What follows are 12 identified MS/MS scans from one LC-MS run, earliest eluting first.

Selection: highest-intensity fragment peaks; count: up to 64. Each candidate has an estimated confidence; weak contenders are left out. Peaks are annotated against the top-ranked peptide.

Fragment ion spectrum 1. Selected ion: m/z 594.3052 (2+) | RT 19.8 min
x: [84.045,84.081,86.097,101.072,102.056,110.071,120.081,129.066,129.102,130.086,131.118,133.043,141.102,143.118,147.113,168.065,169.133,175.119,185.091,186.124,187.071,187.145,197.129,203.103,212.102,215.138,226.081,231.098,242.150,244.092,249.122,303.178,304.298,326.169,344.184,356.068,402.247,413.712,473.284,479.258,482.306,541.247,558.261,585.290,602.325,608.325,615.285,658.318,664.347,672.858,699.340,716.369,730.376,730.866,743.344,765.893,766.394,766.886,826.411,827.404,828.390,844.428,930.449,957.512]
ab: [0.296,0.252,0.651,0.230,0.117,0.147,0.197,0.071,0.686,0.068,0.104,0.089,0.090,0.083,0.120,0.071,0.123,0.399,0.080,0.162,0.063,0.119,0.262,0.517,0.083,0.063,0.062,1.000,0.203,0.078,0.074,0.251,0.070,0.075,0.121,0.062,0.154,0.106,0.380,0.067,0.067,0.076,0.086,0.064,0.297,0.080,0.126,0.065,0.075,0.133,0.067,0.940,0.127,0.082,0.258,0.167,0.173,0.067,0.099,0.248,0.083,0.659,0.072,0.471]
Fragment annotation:
imm(E-H2O): 84.05
imm(L/I): 86.10
imm(Q): 101.07
imm(E): 102.06
y1: 175.12
a2: 203.10
internal NE-H2O: 226.08
b2: 231.10
internal LQ: 242.15
internal NE: 244.09
y2: 303.18
b3-H2O: 326.17
b3: 344.18
y3: 402.25
y7-H2O²⁺: 413.71
y4: 473.28
y8²⁺: 479.26
y5: 602.33
y6-NH3: 699.34
y6: 716.37
y7-H2O: 826.41
y7-NH3: 827.40
y7: 844.43
y8: 957.51
ID: TELQNEAVQR - 99%

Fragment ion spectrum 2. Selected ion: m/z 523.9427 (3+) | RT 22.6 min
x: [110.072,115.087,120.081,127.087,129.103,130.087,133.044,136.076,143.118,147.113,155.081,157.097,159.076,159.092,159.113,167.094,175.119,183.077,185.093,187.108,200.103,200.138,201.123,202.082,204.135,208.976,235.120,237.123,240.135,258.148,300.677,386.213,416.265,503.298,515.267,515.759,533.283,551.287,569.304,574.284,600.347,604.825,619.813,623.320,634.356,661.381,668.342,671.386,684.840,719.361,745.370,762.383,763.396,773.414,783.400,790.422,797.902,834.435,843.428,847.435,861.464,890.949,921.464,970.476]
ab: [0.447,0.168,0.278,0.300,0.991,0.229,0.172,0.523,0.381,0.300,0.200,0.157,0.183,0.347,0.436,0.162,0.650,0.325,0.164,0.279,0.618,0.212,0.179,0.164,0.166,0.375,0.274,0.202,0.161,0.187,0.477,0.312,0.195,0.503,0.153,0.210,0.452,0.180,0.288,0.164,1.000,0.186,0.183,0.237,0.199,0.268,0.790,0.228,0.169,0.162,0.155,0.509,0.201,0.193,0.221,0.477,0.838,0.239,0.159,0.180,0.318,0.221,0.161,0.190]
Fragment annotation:
imm(H): 110.07
a2: 127.09
b2: 155.08
y1: 175.12
y6²⁺: 300.68
y4: 416.27
y5: 503.30
y6: 600.35
y7: 671.39
y9: 843.43
b10: 970.48
ID: GPPHPLQGDAPSAAVR - 90%

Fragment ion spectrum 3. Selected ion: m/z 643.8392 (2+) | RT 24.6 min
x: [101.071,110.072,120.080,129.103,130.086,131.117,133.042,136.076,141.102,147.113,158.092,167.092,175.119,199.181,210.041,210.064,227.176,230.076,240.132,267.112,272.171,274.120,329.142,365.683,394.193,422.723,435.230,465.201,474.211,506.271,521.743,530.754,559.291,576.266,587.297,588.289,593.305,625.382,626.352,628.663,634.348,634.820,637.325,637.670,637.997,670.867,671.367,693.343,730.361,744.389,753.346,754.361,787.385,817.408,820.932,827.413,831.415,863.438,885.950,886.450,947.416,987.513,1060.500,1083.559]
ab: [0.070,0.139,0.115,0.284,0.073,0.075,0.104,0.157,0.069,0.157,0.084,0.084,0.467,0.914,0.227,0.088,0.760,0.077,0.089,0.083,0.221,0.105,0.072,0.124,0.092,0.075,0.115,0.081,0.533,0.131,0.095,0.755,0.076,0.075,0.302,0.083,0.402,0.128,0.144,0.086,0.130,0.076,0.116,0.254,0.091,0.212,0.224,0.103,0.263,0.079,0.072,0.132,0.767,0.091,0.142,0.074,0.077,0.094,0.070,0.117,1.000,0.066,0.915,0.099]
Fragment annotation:
imm(H): 110.07
imm(C(cam)): 133.04
imm(Y): 136.08
y1-NH3: 158.09
y1: 175.12
a2: 199.18
b2: 227.18
y2: 272.17
internal IC[Carbamidomethyl]: 274.12
y6²⁺: 365.68
y7²⁺: 394.19
y3: 435.23
y8²⁺: 474.21
y4: 506.27
y9-H2O²⁺: 521.74
y9²⁺: 530.75
y10²⁺: 587.30
y5: 593.31
y6: 730.36
y7: 787.39
y8: 947.42
y9: 1060.50
ID: LIIC[Carbamidomethyl]GHSAYPR - 99%

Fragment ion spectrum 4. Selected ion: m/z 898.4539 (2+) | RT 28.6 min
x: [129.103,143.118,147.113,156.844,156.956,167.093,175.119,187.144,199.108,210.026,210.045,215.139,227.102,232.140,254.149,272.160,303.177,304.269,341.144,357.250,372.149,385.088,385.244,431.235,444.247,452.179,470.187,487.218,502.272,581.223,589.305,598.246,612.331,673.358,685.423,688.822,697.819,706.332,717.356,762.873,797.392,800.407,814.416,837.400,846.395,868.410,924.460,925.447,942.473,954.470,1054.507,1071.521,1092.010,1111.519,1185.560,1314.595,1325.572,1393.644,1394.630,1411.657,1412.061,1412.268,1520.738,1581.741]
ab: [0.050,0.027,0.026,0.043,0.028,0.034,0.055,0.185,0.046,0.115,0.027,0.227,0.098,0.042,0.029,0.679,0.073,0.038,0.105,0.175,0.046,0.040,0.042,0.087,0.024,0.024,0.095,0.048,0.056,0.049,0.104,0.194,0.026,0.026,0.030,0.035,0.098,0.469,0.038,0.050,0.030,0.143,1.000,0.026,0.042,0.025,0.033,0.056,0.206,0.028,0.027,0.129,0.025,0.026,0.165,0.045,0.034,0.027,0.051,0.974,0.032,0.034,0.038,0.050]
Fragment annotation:
y1: 175.12
a2: 187.14
internal PE-CO: 199.11
b2: 215.14
internal PE: 227.10
y2: 232.14
b3-H2O: 254.15
b3: 272.16
y3: 303.18
internal PEN: 341.14
a4: 357.25
internal NEQ: 372.15
b4: 385.24
y4: 431.24
internal PENE: 470.19
y5: 502.27
y6: 589.31
internal PENEQ: 598.25
y13-NH3²⁺: 697.82
y13²⁺: 706.33
y7: 717.36
y14²⁺: 762.87
y8-NH3: 797.39
y8: 814.42
b8-NH3: 837.40
y9-H2O: 924.46
y9-NH3: 925.45
y9: 942.47
y10: 1071.52
y11: 1185.56
y12: 1314.60
y13-H2O: 1393.64
y13-NH3: 1394.63
y13: 1411.66
ID: TLGLPENEQPQSAQAGR - 99%

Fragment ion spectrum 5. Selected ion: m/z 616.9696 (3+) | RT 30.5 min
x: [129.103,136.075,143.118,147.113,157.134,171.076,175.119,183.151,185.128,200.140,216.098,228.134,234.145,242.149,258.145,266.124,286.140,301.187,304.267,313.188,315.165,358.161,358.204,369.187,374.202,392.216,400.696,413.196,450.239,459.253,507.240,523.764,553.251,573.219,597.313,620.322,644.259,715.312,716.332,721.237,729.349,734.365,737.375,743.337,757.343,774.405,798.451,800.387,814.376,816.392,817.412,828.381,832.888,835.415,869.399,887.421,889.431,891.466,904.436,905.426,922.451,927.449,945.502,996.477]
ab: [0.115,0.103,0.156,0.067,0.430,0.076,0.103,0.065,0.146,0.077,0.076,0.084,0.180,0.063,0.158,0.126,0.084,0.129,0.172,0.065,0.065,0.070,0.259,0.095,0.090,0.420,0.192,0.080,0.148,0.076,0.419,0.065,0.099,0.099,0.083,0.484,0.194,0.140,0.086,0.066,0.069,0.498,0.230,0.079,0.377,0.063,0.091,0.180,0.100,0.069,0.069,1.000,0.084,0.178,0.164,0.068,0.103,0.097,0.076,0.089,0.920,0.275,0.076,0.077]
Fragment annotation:
y1-H2O: 129.10
y1: 147.11
a2: 157.13
b2: 185.13
internal NL-CO: 200.14
internal TN: 216.10
internal NL: 228.13
y2: 234.15
b3: 242.15
internal AVS: 258.15
internal GAH: 266.12
internal LDG: 286.14
b4: 313.19
y4-H2O: 374.20
y4: 392.22
internal GAHF: 413.20
y5: 507.24
b6: 597.31
y6: 620.32
b14²⁺: 729.35
y7: 734.37
b7: 757.34
a8: 800.39
y8-H2O: 817.41
b8: 828.38
y16²⁺: 832.89
y8: 835.42
y17²⁺: 889.43
y9-H2O: 904.44
y9-NH3: 905.43
y9: 922.45
b9: 927.45
b10-H2O: 996.48
ID: ALGAHFC[Carbamidomethyl]AVSTNLDGTSK - 99%

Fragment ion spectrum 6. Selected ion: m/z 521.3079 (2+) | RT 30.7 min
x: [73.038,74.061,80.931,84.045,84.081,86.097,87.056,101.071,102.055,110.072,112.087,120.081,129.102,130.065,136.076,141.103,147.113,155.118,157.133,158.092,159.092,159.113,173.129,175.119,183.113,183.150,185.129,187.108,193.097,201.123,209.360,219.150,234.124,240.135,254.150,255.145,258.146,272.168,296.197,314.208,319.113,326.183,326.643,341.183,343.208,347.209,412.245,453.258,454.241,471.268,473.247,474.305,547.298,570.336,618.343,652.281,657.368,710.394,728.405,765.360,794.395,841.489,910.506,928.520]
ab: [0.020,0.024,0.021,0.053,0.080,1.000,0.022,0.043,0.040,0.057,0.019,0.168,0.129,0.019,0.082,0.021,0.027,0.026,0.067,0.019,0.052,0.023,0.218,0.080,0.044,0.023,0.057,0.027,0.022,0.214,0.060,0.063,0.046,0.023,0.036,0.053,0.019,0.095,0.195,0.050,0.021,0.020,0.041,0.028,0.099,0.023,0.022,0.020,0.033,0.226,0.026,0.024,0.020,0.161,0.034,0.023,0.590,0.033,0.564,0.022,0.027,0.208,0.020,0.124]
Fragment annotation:
imm(Q-NH3): 84.05
imm(L/I): 86.10
imm(Q): 101.07
imm(R-NH3): 112.09
internal LA-CO: 157.13
y1-NH3: 158.09
internal SV-CO: 159.11
a2: 173.13
y1: 175.12
b2-H2O: 183.11
internal LA: 185.13
internal SV: 187.11
b2: 201.12
internal ASV-H2O: 240.14
y2-NH3: 255.15
internal ASV: 258.15
y2: 272.17
b3-H2O: 296.20
b3: 314.21
y3-NH3: 326.18
y3: 343.21
y8-H2O²⁺: 412.25
y4-H2O: 453.26
y4-NH3: 454.24
y4: 471.27
y5: 570.34
y6: 657.37
y7-H2O: 710.39
y7: 728.41
y8: 841.49
y9-H2O: 910.51
y9: 928.52
ID: LSLASVQAPR - 99%

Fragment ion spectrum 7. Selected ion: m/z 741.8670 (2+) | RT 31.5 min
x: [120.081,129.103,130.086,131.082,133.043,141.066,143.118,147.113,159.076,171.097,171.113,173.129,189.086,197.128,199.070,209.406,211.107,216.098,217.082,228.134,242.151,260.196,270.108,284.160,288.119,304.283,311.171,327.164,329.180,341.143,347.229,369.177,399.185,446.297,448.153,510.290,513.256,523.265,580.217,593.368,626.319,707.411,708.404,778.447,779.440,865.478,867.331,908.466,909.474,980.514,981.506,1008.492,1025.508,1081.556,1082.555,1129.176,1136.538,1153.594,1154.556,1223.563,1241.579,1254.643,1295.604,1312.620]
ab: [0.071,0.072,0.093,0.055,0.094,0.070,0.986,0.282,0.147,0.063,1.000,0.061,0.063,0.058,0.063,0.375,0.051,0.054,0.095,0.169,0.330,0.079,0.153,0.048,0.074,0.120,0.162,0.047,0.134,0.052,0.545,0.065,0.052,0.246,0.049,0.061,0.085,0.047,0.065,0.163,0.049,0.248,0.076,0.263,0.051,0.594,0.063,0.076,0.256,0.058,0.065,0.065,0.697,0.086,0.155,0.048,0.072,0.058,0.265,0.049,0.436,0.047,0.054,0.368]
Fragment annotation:
imm(F): 120.08
y1-H2O: 129.10
y1-NH3: 130.09
internal AS-CO: 131.08
imm(C(cam)): 133.04
internal AS-H2O: 141.07
a2: 143.12
y1: 147.11
internal AS: 159.08
b2: 171.11
internal SE-CO: 189.09
internal SE-H2O: 199.07
internal SE: 217.08
b3: 242.15
y2: 260.20
internal ASE-H2O: 270.11
internal ASE: 288.12
b4-H2O: 311.17
b4: 329.18
y3: 347.23
y4: 446.30
internal ASEC[Carbamidomethyl]: 448.15
y9²⁺: 513.26
y5: 593.37
y6: 707.41
y7: 778.45
y8: 865.48
y9-NH3: 1008.49
y9: 1025.51
y10-H2O: 1136.54
y10: 1154.56
y11-H2O: 1223.56
y11: 1241.58
y12-NH3: 1295.60
y12: 1312.62
ID: AVASEC[Carbamidomethyl]SANFVSIK - 99%

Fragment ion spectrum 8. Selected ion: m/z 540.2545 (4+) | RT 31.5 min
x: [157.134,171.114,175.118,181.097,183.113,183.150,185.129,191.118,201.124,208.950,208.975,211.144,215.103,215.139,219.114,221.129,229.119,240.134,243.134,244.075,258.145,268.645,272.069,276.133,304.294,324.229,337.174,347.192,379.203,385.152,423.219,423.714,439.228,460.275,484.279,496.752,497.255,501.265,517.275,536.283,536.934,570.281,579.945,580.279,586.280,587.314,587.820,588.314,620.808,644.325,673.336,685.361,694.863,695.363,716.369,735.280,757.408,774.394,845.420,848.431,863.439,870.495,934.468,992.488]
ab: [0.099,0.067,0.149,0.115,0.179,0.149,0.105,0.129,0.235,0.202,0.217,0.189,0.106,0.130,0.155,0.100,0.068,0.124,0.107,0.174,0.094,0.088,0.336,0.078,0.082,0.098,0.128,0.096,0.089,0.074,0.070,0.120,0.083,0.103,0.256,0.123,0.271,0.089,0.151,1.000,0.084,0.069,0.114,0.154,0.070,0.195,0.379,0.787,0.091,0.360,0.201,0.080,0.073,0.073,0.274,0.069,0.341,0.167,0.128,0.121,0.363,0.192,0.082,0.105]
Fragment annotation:
y1: 175.12
y4²⁺: 268.65
b2-H2O: 272.07
y5²⁺: 337.17
b3-H2O: 385.15
y7²⁺: 423.22
y3: 439.23
y8²⁺: 496.75
y4: 536.28
y9²⁺: 570.28
y10²⁺: 620.81
y5: 673.34
y6: 774.39
y7: 845.42
y8: 992.49
ID: EC[Carbamidomethyl]LEEEKTFFATHPTYR - 99%

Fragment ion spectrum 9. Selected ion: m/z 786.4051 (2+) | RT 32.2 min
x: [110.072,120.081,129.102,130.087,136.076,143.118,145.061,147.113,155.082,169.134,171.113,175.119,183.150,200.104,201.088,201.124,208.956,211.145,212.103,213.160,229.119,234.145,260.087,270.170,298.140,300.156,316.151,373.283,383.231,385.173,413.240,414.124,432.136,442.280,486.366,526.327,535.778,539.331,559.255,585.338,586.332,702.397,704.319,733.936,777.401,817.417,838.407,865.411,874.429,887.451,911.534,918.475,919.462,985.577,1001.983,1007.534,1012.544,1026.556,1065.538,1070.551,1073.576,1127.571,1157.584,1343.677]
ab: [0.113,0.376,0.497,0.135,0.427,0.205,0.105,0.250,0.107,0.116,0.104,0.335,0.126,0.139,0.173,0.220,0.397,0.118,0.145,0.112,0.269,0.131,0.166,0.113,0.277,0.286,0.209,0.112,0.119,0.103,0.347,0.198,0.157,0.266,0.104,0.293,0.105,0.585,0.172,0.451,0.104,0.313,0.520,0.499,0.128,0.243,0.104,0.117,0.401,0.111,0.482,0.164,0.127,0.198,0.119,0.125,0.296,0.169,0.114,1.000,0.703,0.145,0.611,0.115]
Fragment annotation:
y1: 175.12
a2: 201.12
b2: 229.12
b3-H2O: 298.14
b3: 316.15
internal VSPV: 383.23
y10²⁺: 535.78
y6: 704.32
parent-H2O²⁺: 777.40
y8: 874.43
y10: 1070.55
y11: 1157.58
y13: 1343.68
ID: VESVSPVGLPSESER - 99%

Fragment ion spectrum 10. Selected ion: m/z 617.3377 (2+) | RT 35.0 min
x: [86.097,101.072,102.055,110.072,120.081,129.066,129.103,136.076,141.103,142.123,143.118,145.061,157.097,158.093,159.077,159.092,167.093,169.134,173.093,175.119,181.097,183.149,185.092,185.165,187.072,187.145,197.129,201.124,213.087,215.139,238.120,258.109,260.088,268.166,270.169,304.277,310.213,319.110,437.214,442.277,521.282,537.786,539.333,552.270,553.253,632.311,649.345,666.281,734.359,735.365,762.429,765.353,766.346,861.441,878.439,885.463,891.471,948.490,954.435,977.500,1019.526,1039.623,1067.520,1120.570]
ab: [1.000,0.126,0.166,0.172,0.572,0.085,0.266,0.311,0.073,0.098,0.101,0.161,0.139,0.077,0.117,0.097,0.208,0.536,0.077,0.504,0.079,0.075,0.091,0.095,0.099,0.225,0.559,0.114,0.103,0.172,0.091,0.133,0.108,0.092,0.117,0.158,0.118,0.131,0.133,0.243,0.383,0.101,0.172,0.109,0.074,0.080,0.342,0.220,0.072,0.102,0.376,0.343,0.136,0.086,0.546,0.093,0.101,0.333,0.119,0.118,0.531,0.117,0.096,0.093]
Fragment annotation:
imm(L/I): 86.10
imm(Q): 101.07
imm(E): 102.06
imm(F): 120.08
internal AG: 129.07
y1-NH3: 158.09
internal TA: 173.09
y1: 175.12
internal GE: 187.07
a2: 187.15
b2-H2O: 197.13
b2: 215.14
internal AGE: 258.11
b3-H2O: 268.17
y5: 521.28
y11-NH3²⁺: 552.27
y6-NH3: 632.31
y6: 649.35
y7: 762.43
y8: 891.47
y9: 948.49
y10: 1019.53
y11: 1120.57
ID: LTAGELQGFAAR - 99%
Another precursor seems to contribute: GTPVLVNDFDR (2+, m/z 616.82): b2 159.08, y3 437.21, y5 666.28, y6 765.35, y7 878.44, y8 977.50

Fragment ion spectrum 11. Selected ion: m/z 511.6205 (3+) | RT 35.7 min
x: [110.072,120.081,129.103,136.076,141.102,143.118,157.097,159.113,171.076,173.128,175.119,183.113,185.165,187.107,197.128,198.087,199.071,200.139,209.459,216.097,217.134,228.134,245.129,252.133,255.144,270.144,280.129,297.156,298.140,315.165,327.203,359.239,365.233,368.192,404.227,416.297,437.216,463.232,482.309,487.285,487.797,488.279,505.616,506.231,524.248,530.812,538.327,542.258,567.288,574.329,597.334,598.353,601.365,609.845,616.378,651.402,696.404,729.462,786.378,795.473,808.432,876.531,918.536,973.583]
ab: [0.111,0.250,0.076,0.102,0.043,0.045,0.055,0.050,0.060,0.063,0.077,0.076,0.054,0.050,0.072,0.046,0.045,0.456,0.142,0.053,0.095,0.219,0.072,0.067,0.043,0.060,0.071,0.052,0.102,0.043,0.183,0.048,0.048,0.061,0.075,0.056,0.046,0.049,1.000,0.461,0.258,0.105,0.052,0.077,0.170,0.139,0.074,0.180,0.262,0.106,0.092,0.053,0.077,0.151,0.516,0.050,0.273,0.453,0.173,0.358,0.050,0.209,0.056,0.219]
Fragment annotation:
imm(F): 120.08
y1-H2O: 129.10
b2-H2O: 198.09
b2-NH3: 199.07
y3-NH3²⁺: 200.14
b2: 216.10
b3-H2O: 297.16
b3-NH3: 298.14
b3: 315.17
y6²⁺: 365.23
b4-H2O: 368.19
y3: 416.30
parent-H2O³⁺: 505.62
y9²⁺: 530.81
b6-H2O: 542.26
y10²⁺: 574.33
y11²⁺: 609.85
y5: 616.38
y6: 729.46
b8-H2O: 786.38
y7: 876.53
y8: 973.58
ID: QSVASSPFLEALRK - 99%

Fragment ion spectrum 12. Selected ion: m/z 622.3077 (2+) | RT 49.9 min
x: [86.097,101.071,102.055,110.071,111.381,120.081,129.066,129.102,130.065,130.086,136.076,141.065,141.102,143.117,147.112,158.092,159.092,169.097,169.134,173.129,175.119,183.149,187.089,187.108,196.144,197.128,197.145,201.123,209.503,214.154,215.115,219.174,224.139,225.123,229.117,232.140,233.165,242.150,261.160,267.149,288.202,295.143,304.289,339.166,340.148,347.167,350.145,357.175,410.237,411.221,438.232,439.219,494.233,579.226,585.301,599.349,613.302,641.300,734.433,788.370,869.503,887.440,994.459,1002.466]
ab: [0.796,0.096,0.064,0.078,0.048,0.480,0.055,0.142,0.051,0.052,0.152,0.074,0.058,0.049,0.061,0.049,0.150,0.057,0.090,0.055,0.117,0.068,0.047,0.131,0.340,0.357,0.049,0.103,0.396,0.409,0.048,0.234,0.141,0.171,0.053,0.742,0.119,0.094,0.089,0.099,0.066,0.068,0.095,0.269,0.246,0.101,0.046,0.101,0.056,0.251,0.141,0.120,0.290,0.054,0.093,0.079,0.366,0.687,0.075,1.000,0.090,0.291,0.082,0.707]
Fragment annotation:
imm(L/I): 86.10
a1: 101.07
imm(F): 120.08
y1-NH3: 158.09
y1: 175.12
internal LD-CO: 201.12
a2: 214.15
y2-NH3: 215.12
b2-H2O: 224.14
b2-NH3: 225.12
internal LD: 229.12
y2: 232.14
b2: 242.15
internal FF-CO: 267.15
internal FF: 295.14
b3-H2O: 339.17
b3-NH3: 340.15
y3: 347.17
b3: 357.18
b4-H2O: 438.23
b4-NH3: 439.22
y4: 494.23
b5-H2O: 585.30
parent-H2O²⁺: 613.30
y5: 641.30
y6: 788.37
y7: 887.44
b8-H2O: 994.46
y8: 1002.47
ID: QLDVFFFDGR - 99%

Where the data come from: The biological material was derived from Toxoplasma gondii GT1. Proteins were digested with trypsin. These spectra were measured on Q Exactive.